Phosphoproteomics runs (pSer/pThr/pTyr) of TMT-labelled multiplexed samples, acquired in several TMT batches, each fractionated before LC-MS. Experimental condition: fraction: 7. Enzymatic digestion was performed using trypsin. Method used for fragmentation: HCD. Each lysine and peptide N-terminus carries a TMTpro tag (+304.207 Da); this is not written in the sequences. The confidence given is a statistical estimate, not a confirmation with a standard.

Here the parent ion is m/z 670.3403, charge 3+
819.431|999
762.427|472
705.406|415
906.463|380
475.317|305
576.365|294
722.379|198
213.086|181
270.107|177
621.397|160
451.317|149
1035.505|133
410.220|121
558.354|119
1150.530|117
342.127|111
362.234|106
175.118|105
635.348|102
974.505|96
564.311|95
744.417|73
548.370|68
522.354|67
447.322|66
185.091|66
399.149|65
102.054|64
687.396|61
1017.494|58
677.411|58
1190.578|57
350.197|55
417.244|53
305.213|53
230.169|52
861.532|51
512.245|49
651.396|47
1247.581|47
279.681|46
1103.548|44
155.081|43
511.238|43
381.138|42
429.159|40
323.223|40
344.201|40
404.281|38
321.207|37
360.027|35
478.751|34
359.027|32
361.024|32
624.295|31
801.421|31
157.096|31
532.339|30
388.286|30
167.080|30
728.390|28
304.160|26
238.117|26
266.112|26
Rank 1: GITQ[+0.9840]GPDESPSAFLER [very high, 99%]
PTMs: deamidation on Q4 | Calculated mass: 2008.0074 Da | Precursor error: -4.1 ppm | Observed mass: 2007.999 Da
Interpreted peaks: 175.118 (y1); 304.160 (y2); 417.244 (y3); 564.311 (y4); 635.348 (y5); 722.379 (y6); 819.431 (y7); 410.220 (y7^2); 906.463 (y8); 1035.505 (y9); 1150.530 (y10); 1247.581 (y11); 624.295 (y11^2); 362.234 (b1); 475.317 (b2); 576.365 (b3); 705.406 (b4); 762.427 (b5); 974.505 (b7); 1103.548 (b8); 1190.578 (b9); 801.421 (y7-18); 1017.494 (y9-18); 558.354 (b3-18); 687.396 (b4-18); 744.417 (b5-18); 447.322 (a2); 548.370 (a3); 677.411 (a4); 155.081 (internal GP); 157.096 (internal SP-28); 167.080 (internal SP-18); 185.091 (internal SP); 213.086 (internal PD); 270.107 (internal GPD); 342.127 (internal PDE); 399.149 (internal Q[+0.9840]GPD); 429.159 (internal PDES); 102.054 (imm E); 305.213 (intact tag)